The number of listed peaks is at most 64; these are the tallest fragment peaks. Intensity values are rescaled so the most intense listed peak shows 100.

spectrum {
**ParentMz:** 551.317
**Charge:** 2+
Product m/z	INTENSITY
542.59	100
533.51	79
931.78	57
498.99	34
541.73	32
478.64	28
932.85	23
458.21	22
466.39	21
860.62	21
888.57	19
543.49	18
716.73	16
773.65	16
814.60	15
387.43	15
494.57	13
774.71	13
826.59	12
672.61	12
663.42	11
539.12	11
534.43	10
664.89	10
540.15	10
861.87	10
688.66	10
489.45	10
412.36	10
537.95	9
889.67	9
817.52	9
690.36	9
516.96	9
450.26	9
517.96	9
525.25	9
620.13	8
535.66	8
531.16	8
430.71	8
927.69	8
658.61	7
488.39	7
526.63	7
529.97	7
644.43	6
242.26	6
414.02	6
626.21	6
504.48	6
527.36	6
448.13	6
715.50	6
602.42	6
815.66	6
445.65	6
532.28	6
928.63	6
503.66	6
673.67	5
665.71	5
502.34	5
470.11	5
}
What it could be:
1) AVASTDVAVIR (0.99)
Mods: none; Elemental formula: C47H84N14O16; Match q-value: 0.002; Precursor neutral mass: 1100.619 Da; Peptide ends: one end was not made by the enzyme
Peak assignments:
- 542.59: precursor-H2O++
- 931.78: y9+
- 932.85: y9+ iso1
- 466.39: y9++
- 860.62: y8+
- 773.65: y7+
- 814.60: b9+
- 387.43: y3+
- 672.61: y6+
- 412.36: b5-H2O+
- 927.69: b10+
- 644.43: b7+
- 242.26: b3+
- 527.36: b6-H2O+
- 715.50: b8+
- 815.66: b9+ iso1
- 928.63: b10+ iso1
- 673.67: y6+ iso1

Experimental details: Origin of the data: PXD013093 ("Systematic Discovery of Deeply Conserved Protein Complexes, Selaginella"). This one is from Selaginella moellendorffii. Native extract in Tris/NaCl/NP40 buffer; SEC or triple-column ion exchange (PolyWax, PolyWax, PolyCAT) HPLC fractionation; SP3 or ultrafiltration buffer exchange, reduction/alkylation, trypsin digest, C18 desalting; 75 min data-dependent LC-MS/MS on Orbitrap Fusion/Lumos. Sample details: run type: fraction series; material: green tissue; extract: native protein extract, size exclusion chromatography; fraction: SEC fraction 30. Protein cleavage by trypsin. Mass spectrometer: Orbitrap Fusion Lumos. Expect fragment mass errors of up to 0.5 m/z.